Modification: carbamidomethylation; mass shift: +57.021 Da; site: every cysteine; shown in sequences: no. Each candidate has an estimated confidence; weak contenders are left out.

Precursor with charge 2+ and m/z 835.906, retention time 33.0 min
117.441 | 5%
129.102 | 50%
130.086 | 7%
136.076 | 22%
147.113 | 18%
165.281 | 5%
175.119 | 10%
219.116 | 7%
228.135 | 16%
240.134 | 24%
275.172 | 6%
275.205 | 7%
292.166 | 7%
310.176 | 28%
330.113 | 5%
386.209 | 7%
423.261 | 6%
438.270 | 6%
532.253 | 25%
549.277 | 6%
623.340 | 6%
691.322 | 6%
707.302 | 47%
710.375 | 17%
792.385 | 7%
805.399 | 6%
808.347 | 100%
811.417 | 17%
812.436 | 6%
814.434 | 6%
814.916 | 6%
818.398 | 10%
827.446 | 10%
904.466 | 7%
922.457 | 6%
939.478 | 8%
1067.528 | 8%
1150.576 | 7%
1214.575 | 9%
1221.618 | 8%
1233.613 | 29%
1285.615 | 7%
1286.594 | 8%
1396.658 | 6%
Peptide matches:
  ASVQAM(ox)QQTSAEIYK	0.99
PTMs: oxidation on M6
Theoretical neutral mass: 1669.7981 Da
Bond coverage: 10 of 14
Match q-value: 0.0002
Taxon: Dreissena polymorpha
Measured neutral mass: 1669.797 Da
Peaks accounted for:
117.441 | 5% = none
129.102 | 50% = y(1)-H2O
130.086 | 7% = y(1)-NH3
136.076 | 22% = Imm-Y
147.113 | 18% = y(1)
165.281 | 5% = none
175.119 | 10% = none
219.116 | 7% = none
228.135 | 16% = none
240.134 | 24% = b(3)-H2O
275.172 | 6% = none
275.205 | 7% = none
292.166 | 7% = y(2)-H2O
310.176 | 28% = y(2)
330.113 | 5% = none
386.209 | 7% = b(4)
423.261 | 6% = y(3)
438.270 | 6% = none
532.253 | 25% = none
549.277 | 6% = none
623.340 | 6% = y(5)
691.322 | 6% = none
707.302 | 47% = none
710.375 | 17% = y(6)
792.385 | 7% = none
805.399 | 6% = none
808.347 | 100% = none
811.417 | 17% = y(7)
812.436 | 6% = none
814.434 | 6% = none
814.916 | 6% = none
818.398 | 10% = none
827.446 | 10% = none
904.466 | 7% = none
922.457 | 6% = y(8)-NH3
939.478 | 8% = y(8)
1067.528 | 8% = y(9)
1150.576 | 7% = y(10)-CH4SO
1214.575 | 9% = y(10)
1221.618 | 8% = y(11)-CH4SO
1233.613 | 29% = none
1285.615 | 7% = y(11)
1286.594 | 8% = none
1396.658 | 6% = y(12)-NH3

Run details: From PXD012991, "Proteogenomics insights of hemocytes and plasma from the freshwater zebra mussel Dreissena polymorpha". Species: Dreissena polymorpha. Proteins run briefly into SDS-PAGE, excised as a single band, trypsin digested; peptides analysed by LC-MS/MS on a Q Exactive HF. The proteins were cleaved with trypsin.